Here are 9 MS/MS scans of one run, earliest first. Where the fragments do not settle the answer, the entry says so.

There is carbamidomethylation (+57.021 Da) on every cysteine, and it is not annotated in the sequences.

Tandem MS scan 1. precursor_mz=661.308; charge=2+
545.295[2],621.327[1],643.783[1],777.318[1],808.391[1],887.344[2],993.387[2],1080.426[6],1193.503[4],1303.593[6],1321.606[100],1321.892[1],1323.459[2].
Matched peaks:
777.318 y6
993.387 y8
1080.426 y9
1193.503 y10
545.295 b5
1321.606 precursor
Interpretation: KLSSETY[Phospho]SQAK (confidence 65%); else KLSSETYS[Phospho]QAK (confidence 10%); else KLSSET[Phospho]YSQAK (confidence 10%)
Source protein: RNA cytosine C(5)-methyltransferase NSUN2 (NSUN2, Q08J23)

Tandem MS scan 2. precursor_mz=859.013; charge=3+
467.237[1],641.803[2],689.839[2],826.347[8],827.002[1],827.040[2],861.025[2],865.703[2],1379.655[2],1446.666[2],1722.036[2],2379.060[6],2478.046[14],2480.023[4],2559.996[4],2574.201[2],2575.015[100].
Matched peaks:
467.237 b8^2+
689.839 b12^2+
826.347 precursor-H3PO4^3+
2575.015 precursor
Interpretation: RLPQDHADSCVVSS[Phospho]DDEELS[Phospho]R (confidence 20%); else RLPQDHADSCVVS[Phospho]SDDEELS[Phospho]R (confidence 15%); else RLPQDHADSCVVS[Phospho]S[Phospho]DDEELSR (confidence 15%); else none of these (confidence 50%)

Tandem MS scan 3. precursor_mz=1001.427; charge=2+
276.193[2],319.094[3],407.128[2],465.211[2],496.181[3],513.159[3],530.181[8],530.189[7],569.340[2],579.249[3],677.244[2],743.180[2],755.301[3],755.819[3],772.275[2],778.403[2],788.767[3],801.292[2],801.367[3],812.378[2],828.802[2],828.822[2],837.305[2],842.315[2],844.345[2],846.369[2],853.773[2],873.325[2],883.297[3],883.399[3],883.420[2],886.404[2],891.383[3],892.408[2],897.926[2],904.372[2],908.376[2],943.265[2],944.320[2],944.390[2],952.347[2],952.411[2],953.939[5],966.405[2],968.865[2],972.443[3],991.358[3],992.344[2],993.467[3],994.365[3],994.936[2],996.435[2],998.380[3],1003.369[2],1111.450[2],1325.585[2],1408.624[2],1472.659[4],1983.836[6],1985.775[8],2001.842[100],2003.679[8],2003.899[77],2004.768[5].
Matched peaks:
677.244 y5
891.383 y7
1472.659 y12
886.404 y15^2+
530.181 b5
755.301 b7
998.380 b9
1111.450 b10
1325.585 b12
513.159 b5-NH3
1408.624 b13-H2O
2001.842 precursor
Interpretation: DDGNQPQDQITITGY[Phospho]EK (confidence 60%); else DDGNQPQDQITIT[Phospho]GYEK (confidence 25%)
Source protein: Vigilin (HDLBP, Q00341)

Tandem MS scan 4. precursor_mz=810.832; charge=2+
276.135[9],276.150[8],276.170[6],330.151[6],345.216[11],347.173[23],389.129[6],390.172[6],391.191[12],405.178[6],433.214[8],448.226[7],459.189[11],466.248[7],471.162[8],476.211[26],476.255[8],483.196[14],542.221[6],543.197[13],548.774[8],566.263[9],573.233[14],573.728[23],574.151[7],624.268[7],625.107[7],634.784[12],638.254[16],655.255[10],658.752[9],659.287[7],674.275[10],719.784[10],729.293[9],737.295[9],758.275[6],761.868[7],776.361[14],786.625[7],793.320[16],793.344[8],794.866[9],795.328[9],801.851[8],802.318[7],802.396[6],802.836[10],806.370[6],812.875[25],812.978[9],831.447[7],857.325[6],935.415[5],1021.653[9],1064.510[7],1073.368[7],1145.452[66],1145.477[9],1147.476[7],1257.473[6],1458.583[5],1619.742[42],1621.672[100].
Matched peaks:
276.170 y2
391.191 y3
1145.452 y9
573.233 y9^2+
737.295 y12^2+
276.135 b2
347.173 b3
476.211 b4
1257.473 y10-NH3
330.151 b3-NH3
459.189 b4-NH3
802.318 precursor-NH3^2+
Interpretation: FQAEPY[Phospho]GLEDDTR (confidence 98%)
Modifications: phosphorylation on Y6 | Source protein: Splicing regulator ARVCF (ARVCF, O00192)

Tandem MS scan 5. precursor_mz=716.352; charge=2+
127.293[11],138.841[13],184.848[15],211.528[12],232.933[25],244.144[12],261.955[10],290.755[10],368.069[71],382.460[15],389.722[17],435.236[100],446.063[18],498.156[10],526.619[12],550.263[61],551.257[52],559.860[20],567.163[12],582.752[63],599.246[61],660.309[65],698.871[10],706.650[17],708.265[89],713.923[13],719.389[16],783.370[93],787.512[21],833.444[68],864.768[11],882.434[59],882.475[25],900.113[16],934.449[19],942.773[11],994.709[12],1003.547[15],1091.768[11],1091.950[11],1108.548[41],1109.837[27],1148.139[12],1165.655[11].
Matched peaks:
435.236 y3
550.263 y4
833.444 y7
599.246 b4
783.370 b6
882.434 b7
Interpretation: LLY[Phospho]EALVDCKK (confidence 90%)
Modifications: phosphorylation on Y3 | Source protein: Eukaryotic translation initiation factor 3 subunit M (EIF3M, Q7L2H7)

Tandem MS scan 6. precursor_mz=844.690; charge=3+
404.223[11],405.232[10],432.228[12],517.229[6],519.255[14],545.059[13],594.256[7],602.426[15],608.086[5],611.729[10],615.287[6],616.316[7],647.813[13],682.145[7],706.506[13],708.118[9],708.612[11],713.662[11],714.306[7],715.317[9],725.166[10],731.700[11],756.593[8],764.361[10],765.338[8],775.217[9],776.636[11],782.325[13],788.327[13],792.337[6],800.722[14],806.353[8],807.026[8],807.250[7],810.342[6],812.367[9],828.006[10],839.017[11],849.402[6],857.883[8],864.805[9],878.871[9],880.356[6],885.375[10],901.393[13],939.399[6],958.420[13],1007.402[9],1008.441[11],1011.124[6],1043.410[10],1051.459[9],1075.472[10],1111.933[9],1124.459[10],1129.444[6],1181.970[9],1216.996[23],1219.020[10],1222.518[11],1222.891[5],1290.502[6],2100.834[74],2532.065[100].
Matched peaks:
810.342 y6
939.399 y7
647.813 y10^2+
1007.402 y16^2+
2100.834 y17
1124.459 y18^2+
1216.996 y20^2+
432.228 b4
519.255 b5
792.337 y6-H2O
901.393 y15-H3PO4^2+
958.420 y16-H3PO4^2+
1075.472 y18-H3PO4^2+
615.287 b6-H2O
839.017 precursor-NH3^3+
2532.065 precursor
Interpretation: VANFSNMDEDDIELEPERNS[Phospho]K (confidence 90%)
Modifications: phosphorylation on S20 | Source protein: Chromodomain-helicase-DNA-binding protein 1 (CHD1, O14646)

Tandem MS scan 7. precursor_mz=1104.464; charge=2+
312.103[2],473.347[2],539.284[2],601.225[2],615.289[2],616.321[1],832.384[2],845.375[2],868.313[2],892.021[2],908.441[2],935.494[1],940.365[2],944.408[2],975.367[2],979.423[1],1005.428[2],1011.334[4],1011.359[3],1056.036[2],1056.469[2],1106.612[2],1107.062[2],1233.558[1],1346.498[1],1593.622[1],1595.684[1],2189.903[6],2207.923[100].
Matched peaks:
845.375 y6
1005.428 y7
1593.622 y12
615.289 b5
1346.498 b11-NH3
2207.923 precursor
Interpretation: MQQLNNMDEVCY[Phospho]ENVLK (confidence 60%); else none of these (confidence 40%)

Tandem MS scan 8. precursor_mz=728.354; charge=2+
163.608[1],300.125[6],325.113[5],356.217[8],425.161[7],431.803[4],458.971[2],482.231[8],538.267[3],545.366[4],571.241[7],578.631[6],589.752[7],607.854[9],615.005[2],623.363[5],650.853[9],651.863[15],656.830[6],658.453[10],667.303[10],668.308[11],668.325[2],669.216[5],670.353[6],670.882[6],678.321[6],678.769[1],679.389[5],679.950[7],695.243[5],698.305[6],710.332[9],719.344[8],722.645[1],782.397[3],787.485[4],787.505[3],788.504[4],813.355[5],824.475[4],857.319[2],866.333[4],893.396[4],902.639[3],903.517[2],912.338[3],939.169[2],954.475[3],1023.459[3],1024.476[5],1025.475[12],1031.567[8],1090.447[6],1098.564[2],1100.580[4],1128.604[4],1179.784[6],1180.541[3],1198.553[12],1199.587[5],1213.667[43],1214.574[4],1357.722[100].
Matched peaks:
545.366 y5
658.453 y6
787.485 y7
1031.567 y9
1198.553 y10
669.216 b6
1100.580 y10-H3PO4
1180.541 y10-H2O
1213.667 y11-H3PO4
650.853 y12-H3PO4^2+
571.241 b6-H3PO4
813.355 b8-H3PO4
719.344 precursor-H2O^2+
356.217 internal ELI
Interpretation: GSIS[Phospho]EDELITAIK (confidence 98%)
Modifications: phosphorylation on S4 | Source protein: Reticulon-1 (RTN1, Q16799)

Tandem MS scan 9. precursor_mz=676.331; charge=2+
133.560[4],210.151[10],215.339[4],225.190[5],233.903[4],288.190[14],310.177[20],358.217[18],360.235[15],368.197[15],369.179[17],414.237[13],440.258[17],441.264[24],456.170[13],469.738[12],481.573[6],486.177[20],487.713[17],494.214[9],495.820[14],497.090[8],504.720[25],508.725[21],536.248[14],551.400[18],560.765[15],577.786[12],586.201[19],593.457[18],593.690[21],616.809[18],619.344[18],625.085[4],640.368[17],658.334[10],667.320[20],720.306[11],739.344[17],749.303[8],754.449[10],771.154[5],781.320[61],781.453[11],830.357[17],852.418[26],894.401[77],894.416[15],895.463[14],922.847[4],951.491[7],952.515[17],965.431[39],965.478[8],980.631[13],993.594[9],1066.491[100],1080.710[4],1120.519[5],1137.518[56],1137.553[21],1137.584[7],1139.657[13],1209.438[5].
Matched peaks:
310.177 y2
781.320 y5
894.401 y6
965.431 y7
1066.491 y8
1137.518 y9
616.809 y10-H2O^2+
440.258 b5-H2O
667.320 precursor-H2O^2+
Interpretation: TIATALEY[Phospho]VYK (confidence 95%)
Modifications: phosphorylation on Y8 | Source protein: Biogenesis of lysosome-related organelles complex 1 subunit 1 (BLOC1S1, P78537)

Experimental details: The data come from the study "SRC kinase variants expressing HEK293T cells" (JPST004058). Taxonomy: Homo sapiens. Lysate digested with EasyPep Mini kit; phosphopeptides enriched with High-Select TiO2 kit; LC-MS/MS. Experimental condition: strain: HEK293T; material: cell lysate; extract: TiO2 phosphopeptide enrichment. Cleavage enzyme: trypsin.